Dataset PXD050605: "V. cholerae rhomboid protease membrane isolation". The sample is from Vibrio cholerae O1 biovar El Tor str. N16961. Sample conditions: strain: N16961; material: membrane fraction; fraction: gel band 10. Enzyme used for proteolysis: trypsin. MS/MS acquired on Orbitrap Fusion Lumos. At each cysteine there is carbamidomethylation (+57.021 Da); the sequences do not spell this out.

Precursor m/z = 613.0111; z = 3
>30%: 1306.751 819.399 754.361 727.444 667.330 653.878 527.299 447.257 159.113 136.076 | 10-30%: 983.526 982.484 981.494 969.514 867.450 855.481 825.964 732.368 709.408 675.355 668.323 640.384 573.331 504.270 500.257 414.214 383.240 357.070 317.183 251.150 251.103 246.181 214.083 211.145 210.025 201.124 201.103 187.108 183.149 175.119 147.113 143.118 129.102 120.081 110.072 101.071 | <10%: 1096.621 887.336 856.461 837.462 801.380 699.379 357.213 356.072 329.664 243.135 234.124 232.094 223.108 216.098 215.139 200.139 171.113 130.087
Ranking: {"SVSSGIPLLQQLSDHKK": "tentative", "SVSSGIPLLQQISDHKK": "tentative"}
Leucine and isoleucine cannot be told apart here.
Measured neutral mass: 1836.011 Da
Ion assignments under the best match: 147.113 (y_1+) | 527.299 (y_4+) | 855.481 (y_7+) | 983.526 (y_8+) | 1096.621 (y_9+) | 1306.751 (y_11+) | 653.878 (y_11++) | 825.964 (y_15++) | 187.108 (b_2+) | 129.102 (y_1-H2O+) | 130.087 (y_1-NH3+) | 709.408 (y_6-H2O+) | 837.462 (y_7-H2O+) | 159.113 (a_2+) | 214.083 (internal SSG-H2O) | 232.094 (internal SSG) | 101.071 (Q immonium) | 110.072 (H immonium)